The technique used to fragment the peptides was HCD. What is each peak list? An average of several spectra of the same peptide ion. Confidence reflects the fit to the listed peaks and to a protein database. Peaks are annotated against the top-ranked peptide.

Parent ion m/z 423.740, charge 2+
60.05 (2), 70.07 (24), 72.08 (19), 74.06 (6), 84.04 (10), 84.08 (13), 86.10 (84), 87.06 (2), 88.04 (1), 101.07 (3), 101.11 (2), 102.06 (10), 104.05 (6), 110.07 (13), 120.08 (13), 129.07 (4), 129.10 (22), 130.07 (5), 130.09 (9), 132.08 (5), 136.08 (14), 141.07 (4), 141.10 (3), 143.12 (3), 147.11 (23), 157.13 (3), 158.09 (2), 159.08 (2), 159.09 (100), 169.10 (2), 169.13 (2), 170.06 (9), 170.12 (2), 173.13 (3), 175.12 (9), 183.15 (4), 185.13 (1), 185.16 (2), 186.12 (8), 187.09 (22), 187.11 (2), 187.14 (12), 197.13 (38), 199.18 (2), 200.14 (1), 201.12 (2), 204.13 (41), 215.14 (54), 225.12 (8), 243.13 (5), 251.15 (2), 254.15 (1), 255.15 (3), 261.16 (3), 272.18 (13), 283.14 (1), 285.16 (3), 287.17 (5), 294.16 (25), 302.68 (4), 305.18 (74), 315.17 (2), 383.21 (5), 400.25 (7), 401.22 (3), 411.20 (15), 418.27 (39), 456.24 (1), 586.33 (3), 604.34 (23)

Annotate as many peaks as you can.
74.06 Imm-T
84.04 Imm-E-H2O
84.08 Imm-K-NH3
86.10 Imm-L/I
101.11 Imm-K
102.06 a1
129.10 y1-H2O
130.09 y1-NH3
141.07 TG-H2O internal
147.11 y1
159.08 TG internal
159.09 Imm-W
186.12 y2-H2O
187.11 y2-NH3
201.12 y4-NH3++
204.13 y2
215.14 a2
225.12 b2-H2O
243.13 b2
287.17 y3-H2O
294.16 y5-NH3++
302.68 y5++
305.18 y3
400.25 y4-H2O
401.22 a3
411.20 b3-H2O
418.27 y4
586.33 y5-H2O
604.34 y5

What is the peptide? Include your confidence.
ELWLTGK (prob. 99%)

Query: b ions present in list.
b2.

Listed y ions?
y1, y2, y3, y4 and y5.

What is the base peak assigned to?
The peak at m/z 159.09 is assigned to Imm-W, which represents the immonium ion of tryptophan.

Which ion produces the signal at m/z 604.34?
Ion: y5. m/z: 604.34. Corresponds to the last 5 residues (WLTGK), charge 1+.